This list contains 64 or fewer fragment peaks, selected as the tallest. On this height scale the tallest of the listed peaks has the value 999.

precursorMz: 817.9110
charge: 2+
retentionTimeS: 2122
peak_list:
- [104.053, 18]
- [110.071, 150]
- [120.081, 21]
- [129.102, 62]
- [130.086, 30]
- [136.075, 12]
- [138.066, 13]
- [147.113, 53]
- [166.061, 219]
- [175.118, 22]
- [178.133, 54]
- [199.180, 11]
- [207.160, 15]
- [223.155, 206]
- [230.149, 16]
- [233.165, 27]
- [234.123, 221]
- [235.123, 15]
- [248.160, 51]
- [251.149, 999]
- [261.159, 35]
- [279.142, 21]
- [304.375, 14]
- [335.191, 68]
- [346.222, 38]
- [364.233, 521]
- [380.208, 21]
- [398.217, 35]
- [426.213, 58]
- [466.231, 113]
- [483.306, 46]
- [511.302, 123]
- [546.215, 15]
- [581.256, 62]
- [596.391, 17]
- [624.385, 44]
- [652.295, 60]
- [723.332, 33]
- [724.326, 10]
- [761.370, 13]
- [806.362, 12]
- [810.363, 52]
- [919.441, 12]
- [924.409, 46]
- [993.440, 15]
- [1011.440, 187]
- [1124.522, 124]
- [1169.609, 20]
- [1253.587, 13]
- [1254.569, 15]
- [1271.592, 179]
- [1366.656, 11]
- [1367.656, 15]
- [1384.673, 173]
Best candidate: LHLFISNSAADMSTK 0.99
Mods: none | Molecular formula: C71H115N19O23S | Monoisotopic mass: 1633.8134 Da | Precursor mass error: -3.6 ppm | Matched intensity: 82% | Bonds covered: 14 of 14 | From protein: EF-hand domain-containing protein (PCOR1329_LOCUS70108, A0ABN9WS72) | Location: 180-194 | Measured neutral mass: 1633.807 Da | Order not fixed by the main ion series: none
Peak labels:
  147.113 y1
  248.160 y2
  335.191 y3
  466.231 y4
  581.256 y5
  652.295 y6
  723.332 y7
  810.363 y8
  924.409 y9
  1011.440 y10
  1124.522 y11
  1271.592 y12
  1384.673 y13
  761.370 y14 2+
  251.149 b2
  364.233 b3
  511.302 b4
  624.385 b5
  129.102 y1-H2O
  130.086 y1-NH3
  230.149 y2-H2O
  1253.587 y12-H2O
  1254.569 y12-NH3
  1366.656 y13-H2O
  1367.656 y13-NH3
  346.222 b3-H2O
  223.155 a2
  483.306 a4
  596.391 a5
  233.165 internal LF-CO
  261.159 internal LF
  398.217 internal HLF
  104.053 M immonium
  110.071 H immonium
  120.081 F immonium

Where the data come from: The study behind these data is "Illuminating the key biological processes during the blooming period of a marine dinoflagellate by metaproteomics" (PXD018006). In terms of species, the sample is from Prorocentrum donghaiense. Sample conditions: material: cells (field phytoplankton); setting: coastal sea, dinoflagellate bloom area; extract: tryptic peptides, high-pH reversed-phase fraction. Protein digestion was performed with trypsin. Instrument and fragmentation method: Q Exactive HF, HCD.